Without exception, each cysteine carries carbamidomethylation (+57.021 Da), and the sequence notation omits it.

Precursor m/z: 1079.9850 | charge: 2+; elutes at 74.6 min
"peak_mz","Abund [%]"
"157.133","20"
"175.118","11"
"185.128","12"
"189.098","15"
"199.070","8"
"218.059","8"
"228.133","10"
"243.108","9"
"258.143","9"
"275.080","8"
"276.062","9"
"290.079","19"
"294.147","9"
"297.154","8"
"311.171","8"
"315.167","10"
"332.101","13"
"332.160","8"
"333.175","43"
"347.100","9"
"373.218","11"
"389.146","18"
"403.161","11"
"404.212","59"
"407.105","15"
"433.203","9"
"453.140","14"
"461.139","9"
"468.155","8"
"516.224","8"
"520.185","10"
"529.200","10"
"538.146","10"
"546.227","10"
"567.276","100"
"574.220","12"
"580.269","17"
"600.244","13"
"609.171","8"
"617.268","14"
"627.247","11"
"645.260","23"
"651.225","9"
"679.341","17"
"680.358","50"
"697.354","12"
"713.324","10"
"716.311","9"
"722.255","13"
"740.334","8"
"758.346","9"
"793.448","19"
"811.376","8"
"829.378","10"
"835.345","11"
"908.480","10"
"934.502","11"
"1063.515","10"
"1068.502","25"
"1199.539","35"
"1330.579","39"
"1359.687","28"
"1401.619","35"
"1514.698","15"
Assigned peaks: {"333.175": "y3 +GEK", "404.212": "y4 +A", "567.276": "y5 +Y", "680.358": "y6 +I", "793.448": "y7 +I", "1068.502": "y9 +CD", "1199.539": "y10 +M", "1330.579": "y11 +M", "1401.619": "y12 +A", "1514.698": "y13 +L", "185.128": "b2 +AL", "516.224": "b6", "645.260": "b7 +E", "758.346": "b8 +L", "829.378": "b9 +A", "258.143": "y2-H2O", "315.167": "y3-H2O", "627.247": "b7-H2O", "740.334": "b8-H2O", "811.376": "b9-H2O", "157.133": "a2", "617.268": "a7", "218.059": "int. GC", "228.133": "int. LGG", "275.080": "int. GGC", "276.062": "int. CD", "290.079": "int. CE", "332.101": "int. GGGC", "347.100": "int. GCE", "389.146": "int. CDI", "403.161": "int. CEL", "407.105": "int. MCD", "520.185": "int. MCDI", "538.146": "int. MMCD"}
Match: ALGGGCELAMMCDIIYAGEK 99%
PTMs: only the fixed ones
Chemical formula: C90H147N23O30S4
Precursor mass error: -0.6 ppm
Intensity explained: 68%
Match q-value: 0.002
Precursor neutral mass: 2157.955 Da

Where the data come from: The analysed material came from Sus scrofa domesticus. Recorded for this sample: material: heart tissue (left ventricle); treatment: control (normobaric ventilation); extract: Triton X-100 insoluble pellet (myofilaments). Proteins were proteolysed with trypsin. Mass spectrometer: Q Exactive. Fragmentation method: HCD.